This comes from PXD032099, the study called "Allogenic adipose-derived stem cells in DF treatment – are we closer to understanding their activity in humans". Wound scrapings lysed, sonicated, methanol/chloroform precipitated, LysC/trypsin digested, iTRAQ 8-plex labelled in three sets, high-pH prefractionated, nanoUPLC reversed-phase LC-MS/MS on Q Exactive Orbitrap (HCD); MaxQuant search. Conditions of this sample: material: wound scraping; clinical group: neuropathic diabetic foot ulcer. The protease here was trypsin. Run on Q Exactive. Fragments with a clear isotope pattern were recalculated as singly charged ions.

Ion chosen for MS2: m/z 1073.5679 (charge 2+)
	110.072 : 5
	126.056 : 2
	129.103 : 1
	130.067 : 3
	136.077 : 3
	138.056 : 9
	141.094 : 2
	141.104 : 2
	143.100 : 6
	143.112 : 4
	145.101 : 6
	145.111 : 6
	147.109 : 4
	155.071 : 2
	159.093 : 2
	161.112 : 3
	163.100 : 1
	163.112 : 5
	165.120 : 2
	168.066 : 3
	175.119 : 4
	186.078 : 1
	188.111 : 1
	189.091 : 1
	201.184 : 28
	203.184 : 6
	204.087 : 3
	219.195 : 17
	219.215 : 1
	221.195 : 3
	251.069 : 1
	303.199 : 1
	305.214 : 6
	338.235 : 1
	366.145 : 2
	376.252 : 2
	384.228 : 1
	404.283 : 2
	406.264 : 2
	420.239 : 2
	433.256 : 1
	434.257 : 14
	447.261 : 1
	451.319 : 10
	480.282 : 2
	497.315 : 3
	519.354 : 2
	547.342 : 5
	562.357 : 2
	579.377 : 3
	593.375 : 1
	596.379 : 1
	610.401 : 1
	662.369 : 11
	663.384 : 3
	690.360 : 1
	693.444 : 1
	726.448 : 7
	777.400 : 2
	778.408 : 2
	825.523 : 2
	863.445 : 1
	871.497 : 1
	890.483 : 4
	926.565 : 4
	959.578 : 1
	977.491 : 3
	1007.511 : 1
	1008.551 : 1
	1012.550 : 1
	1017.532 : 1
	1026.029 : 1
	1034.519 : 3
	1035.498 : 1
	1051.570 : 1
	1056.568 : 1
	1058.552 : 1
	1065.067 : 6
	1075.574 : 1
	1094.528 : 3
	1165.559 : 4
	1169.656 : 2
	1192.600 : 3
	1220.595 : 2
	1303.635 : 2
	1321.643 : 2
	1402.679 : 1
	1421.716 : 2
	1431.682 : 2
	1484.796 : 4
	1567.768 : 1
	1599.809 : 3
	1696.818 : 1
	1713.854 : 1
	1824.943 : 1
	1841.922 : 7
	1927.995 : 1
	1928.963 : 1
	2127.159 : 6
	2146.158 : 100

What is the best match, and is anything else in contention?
{"(itraq8)-EIDGSGNGWTVFQK(itraq8)": "99%"}

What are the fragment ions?
159.093 = immonium W; 305.214 = intact tag; 406.264 = a1; 434.257 = b1; 451.319 = y1; 519.354 = a2; 547.342 = b2; 562.357 = y2-NH3; 579.377 = y2; 662.369 = b3; 726.448 = y3; 825.523 = y4; 863.445 = b6; 926.565 = y5; 977.491 = b7; 1034.519 = b8; 1065.067 = prec-NH3(2+); 1169.656 = y7; 1192.600 = a9; 1220.595 = b9; 1303.635 = b10-H2O; 1321.643 = b10; 1402.679 = b11-H2O; 1484.796 = y11; 1567.768 = b12; 1599.809 = y12; 2146.158 = prec

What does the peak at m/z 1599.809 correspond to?
Identity of m/z 1599.809: y12 - the last 12 residues (DGSGNGWTVFQK), charge 1+.